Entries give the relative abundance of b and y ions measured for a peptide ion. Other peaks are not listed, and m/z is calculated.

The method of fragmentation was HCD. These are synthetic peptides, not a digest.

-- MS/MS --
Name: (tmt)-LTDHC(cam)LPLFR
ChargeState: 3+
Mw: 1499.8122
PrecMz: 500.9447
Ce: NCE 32
Peak m/z, INTENSITY, ion
175.119, 90, y1
266.666, 80, y4++
322.187, 30, y2
343.254, 20, b1
348.698, 280, b4++
428.713, 470, b5++
435.271, 50, y3
444.302, 20, b2
471.753, 80, y7++
485.255, 100, b6++
532.324, 999, y4
533.781, 10, b7++
559.329, 549, b3
590.323, 10, b8++
645.408, 280, y5
696.388, 220, b4
805.439, 250, y6
856.418, 20, b5
969.503, 10, b6

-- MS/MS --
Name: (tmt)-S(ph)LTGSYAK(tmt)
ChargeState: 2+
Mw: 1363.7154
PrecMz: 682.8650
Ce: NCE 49
Peak m/z, INTENSITY, ion
376.276, 999, y1
397.169, 300, b1
447.313, 759, y2
610.376, 260, y3
697.408, 150, y4
754.430, 220, y5
855.477, 140, y6
968.561, 40, y7

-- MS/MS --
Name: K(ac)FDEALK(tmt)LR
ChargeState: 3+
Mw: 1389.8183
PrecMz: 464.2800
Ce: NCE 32
Peak m/z, INTENSITY, ion
175.119, 60, y1
318.181, 40, b2
323.234, 30, y3++
379.776, 30, y4++
415.295, 140, y5++
433.208, 30, b3
479.816, 250, y6++
537.329, 999, y7++
610.864, 879, y8++

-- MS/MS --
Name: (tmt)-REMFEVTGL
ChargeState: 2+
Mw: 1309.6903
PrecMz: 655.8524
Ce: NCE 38
Peak m/z, INTENSITY, ion
132.102, 130, y1
189.123, 220, y2
290.171, 120, y3
386.271, 40, b1
397.215, 80, b4++
461.736, 999, b5++
511.271, 280, b6++
515.314, 20, b2
561.794, 200, b7++
590.305, 160, b8++
646.354, 30, b3
793.423, 30, b4
922.465, 290, b5
1021.534, 70, b6
1122.582, 10, b7
1179.603, 20, b8

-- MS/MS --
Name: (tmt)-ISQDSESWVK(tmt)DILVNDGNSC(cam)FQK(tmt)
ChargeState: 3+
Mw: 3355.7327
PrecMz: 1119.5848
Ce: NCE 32
Peak m/z, INTENSITY, ion
343.254, 310, b1
376.276, 370, y1
430.286, 70, b2
504.334, 110, y2
558.345, 70, b3
651.403, 100, y3
673.372, 400, b4
809.946, 250, b10++
811.433, 70, y4
867.459, 999, b11++
889.446, 100, b6
898.465, 130, y5
924.001, 659, b12++
976.478, 110, b7
980.543, 709, b13++
1030.077, 509, b14++
1048.564, 120, y14++
1069.530, 569, y7
1087.099, 300, b15++
1144.612, 649, b16++
1162.558, 50, b8
1184.557, 130, y8
1191.138, 50, y16++
1230.145, 90, b18++
1234.654, 70, y17++
1261.626, 90, b9
1298.600, 260, y9
1342.691, 160, y19++
1397.668, 110, y10
1510.752, 70, y11
1623.836, 80, y12

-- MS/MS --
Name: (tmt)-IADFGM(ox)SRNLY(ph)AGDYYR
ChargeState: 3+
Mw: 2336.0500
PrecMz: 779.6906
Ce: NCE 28
Peak m/z, INTENSITY, ion
175.119, 230, y1
343.254, 180, b1
414.291, 60, b2
501.246, 40, y3
529.318, 999, b3
562.292, 160, b8++
619.313, 110, b9++
675.856, 190, b10++
685.798, 50, y10++
729.314, 90, y11++
880.444, 100, b6
904.877, 480, y14++
987.361, 150, y7
997.909, 90, y16++
1100.445, 40, y8

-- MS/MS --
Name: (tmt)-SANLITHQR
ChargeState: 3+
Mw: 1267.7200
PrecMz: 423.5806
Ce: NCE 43
Peak m/z, INTENSITY, ion
175.119, 190, y1
220.622, 70, y3++
271.146, 10, y4++
303.178, 130, y2
317.202, 180, b1
388.239, 400, b2
440.236, 120, y3
502.282, 999, b3
541.284, 290, y4
615.366, 140, b4
654.368, 50, y5

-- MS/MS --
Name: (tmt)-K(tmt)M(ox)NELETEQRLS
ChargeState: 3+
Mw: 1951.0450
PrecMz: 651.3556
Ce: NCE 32
Peak m/z, INTENSITY, ion
106.050, 20, y1
219.134, 70, y2
294.218, 180, b1++
367.735, 60, b2++
375.235, 40, y3
424.757, 80, b3++
489.278, 410, b4++
503.294, 999, y4
545.820, 220, b5++
587.428, 50, b1
610.341, 529, b6++
632.336, 130, y5
660.865, 310, b7++
725.387, 619, b8++
733.384, 290, y6
789.416, 120, b9++
862.427, 250, y7
867.466, 500, b10++
975.511, 240, y8
1104.553, 60, y9
1218.596, 50, y10